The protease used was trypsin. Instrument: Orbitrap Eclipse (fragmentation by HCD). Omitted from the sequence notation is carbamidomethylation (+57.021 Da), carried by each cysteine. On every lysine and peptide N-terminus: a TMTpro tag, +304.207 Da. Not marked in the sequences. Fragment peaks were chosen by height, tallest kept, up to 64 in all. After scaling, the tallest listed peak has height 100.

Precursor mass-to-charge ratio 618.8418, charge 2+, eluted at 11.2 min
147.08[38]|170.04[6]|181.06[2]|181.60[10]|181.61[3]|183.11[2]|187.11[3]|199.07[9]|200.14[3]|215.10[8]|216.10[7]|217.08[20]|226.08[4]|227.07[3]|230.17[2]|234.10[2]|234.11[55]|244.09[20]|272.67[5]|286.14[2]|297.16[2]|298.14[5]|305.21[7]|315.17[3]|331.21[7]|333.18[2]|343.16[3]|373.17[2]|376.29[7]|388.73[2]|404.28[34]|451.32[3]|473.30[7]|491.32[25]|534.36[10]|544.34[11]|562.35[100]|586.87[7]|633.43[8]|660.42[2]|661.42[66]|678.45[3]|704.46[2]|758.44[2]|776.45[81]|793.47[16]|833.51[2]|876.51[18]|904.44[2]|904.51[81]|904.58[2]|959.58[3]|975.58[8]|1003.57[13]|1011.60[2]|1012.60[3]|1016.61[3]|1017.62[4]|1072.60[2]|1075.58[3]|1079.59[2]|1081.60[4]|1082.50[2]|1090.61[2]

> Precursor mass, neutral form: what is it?
That works out to 1235.669 Da: (m/z − 1.00728) × 2.

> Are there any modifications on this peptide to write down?
Negative.

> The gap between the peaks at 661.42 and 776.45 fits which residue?
The gap amounts to 115.03; the matching residue is aspartate (D) at residue mass 115.03.

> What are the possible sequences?
VSAVDQVSQ [0.99]

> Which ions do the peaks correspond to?
147.08 (y1), 234.11 (y2), 333.18 (y3), 404.28 (b1), 491.32 (b2), 562.35 (b3), 661.42 (b4), 776.45 (b5), 904.51 (b6), 1003.57 (b7), 1090.61 (b8), 216.10 (y2-H2O), 217.08 (y2-NH3), 315.17 (y3-H2O), 473.30 (b2-H2O), 544.34 (b3-H2O), 758.44 (b5-H2O), 1072.60 (b8-H2O), 376.29 (a1), 534.36 (a3), 633.43 (a4), 876.51 (a6), 975.58 (a7), 187.11 (internal VS), 215.10 (internal VD), 244.09 (internal DQ), 286.14 (internal AVD), 343.16 (internal VDQ), 373.17 (internal SAVD), 305.21 (cleaved tag)